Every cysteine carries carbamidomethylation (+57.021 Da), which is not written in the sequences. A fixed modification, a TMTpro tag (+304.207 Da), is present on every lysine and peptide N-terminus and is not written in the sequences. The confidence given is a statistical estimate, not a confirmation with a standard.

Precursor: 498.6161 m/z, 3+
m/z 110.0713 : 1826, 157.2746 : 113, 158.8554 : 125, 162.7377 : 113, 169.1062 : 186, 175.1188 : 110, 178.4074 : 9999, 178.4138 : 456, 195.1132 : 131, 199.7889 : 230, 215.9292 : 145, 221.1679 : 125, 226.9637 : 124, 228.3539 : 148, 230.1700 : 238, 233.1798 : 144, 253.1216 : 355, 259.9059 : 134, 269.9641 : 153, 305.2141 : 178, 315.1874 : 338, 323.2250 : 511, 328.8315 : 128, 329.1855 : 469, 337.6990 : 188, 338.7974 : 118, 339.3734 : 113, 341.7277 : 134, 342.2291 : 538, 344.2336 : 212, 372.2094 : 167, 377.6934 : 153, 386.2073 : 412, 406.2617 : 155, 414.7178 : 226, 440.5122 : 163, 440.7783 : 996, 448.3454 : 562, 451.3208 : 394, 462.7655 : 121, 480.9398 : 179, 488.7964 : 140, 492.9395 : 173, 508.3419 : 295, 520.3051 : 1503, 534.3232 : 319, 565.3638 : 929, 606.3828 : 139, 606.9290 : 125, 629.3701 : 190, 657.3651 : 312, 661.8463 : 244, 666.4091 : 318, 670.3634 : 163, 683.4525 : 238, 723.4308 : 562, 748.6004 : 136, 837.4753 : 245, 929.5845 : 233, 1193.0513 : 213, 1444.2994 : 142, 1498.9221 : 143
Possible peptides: {"TNHNGTGGK": "near certain"}
Modifications: only the fixed ones; Molecular formula: C50[13C]14H106N16[15N]4O20; Theoretical neutral mass: 1492.8243 Da; Mass error: +1.4 ppm; Measured neutral mass: 1492.826 Da; Termini: one end was not made by the enzyme
Assigned peaks:
ion	m/z
immonium H	110.0713
intact tag	305.2141
b3²⁺	329.1855
b4-NH3²⁺	377.6934
b4²⁺	386.2073
b1	406.2617
b5²⁺	414.7178
y1	451.3208
precursor-NH3³⁺	492.9395
y2	508.3419
b2	520.3051
y3	565.3638
a3	629.3701
b3	657.3651
y4	666.4091
y5	723.4308
y6	837.4753

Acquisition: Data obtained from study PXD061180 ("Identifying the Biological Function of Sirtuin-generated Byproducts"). The sample derives from Homo sapiens. Recorded for this sample: strain: HCT116; material: cell lysate; extract: soluble fraction after 48-58 °C heat gradient; multiplexed treatments: water control, O-acetyl-ADP-ribose, ADP-ribose, nicotinamide, NAD, AMP (1 mM each). The protein sample was treated with trypsin for digestion. Mass spectrometer: Orbitrap Fusion Lumos. Fragmentation method: HCD.